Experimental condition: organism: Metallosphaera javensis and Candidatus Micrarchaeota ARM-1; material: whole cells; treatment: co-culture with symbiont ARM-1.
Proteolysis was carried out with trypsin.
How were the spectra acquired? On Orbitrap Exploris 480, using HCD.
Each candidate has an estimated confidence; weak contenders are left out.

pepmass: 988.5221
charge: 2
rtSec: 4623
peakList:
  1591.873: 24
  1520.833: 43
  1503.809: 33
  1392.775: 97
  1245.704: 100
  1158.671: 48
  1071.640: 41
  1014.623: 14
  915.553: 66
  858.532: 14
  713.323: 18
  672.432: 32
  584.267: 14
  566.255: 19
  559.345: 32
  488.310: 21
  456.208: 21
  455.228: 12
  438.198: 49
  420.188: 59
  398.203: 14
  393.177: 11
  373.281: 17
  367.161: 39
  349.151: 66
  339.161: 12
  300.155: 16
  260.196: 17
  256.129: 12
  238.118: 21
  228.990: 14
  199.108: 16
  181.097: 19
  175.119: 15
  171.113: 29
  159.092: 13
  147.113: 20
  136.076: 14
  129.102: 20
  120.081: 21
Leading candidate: EGPTAQFSSGVGSVIADLLK
P(correct): 0.99
Also possible: none
Modifications: none
Matched intensity: 80%
Bond coverage: 15 of 19
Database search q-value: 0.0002
Residues whose order the peaks leave open: E1-T4, S13-V14
Ions assigned: y13 = 1245.704, y14 = 1392.775, y9 = 915.553, b5-H2O = 438.198, y12 = 1158.671, y15 = 1520.833, y11 = 1071.640, b4-H2O = 367.161, y15-NH3 = 1503.809, y6 = 672.432, y5 = 559.345, int PT-CO = 171.113, y16 = 1591.873, imm(F) = 120.081, y4 = 488.310, b5 = 456.208, y1-H2O = 129.102, y1 = 147.113, b6-H2O = 566.255, int PT-H2O = 181.097, b7-H2O = 713.323, y2 = 260.196, y3 = 373.281, int PT = 199.108, int IAD = 300.155, y8 = 858.532, b6 = 584.267, y10 = 1014.623, int PTAQ = 398.203, a3 = 256.129